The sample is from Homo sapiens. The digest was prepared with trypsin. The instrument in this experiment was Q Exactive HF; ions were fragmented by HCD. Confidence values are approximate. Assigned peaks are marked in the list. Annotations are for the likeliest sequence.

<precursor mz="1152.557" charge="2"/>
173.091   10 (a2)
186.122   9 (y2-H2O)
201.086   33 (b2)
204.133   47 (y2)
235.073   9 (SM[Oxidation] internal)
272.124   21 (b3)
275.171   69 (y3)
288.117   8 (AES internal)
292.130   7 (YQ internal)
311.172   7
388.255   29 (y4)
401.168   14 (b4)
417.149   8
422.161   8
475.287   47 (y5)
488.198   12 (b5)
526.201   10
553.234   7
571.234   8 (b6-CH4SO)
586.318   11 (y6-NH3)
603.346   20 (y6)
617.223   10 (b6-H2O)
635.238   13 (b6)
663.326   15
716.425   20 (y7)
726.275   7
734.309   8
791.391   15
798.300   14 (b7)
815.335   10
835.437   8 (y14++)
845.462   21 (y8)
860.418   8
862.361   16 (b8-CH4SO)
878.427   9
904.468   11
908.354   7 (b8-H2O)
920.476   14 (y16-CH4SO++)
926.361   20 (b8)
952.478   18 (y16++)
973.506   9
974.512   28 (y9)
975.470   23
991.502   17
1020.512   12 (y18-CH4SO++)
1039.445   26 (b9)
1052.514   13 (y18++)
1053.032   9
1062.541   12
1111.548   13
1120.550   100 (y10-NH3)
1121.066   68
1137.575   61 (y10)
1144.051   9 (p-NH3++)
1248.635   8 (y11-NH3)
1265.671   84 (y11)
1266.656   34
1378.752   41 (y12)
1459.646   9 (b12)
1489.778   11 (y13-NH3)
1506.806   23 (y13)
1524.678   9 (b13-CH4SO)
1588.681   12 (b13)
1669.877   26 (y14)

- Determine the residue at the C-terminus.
  Lysine (K).

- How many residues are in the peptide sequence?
  Residue count: 20.

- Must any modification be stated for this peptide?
  Yep: oxidation on M6.

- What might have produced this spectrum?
  AEAESM[Oxidation]YQIKYEELQSLAGK [confident]

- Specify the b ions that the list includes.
  b2, b3, b4, b5, b6, b7, b8, b9, b12 and b13.

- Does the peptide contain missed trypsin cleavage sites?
  Missed after K10; count 1.

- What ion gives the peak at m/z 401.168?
  The ion b4 gives the peak at m/z 401.168; it corresponds to the first 4 residues (AEAE), charge 1+.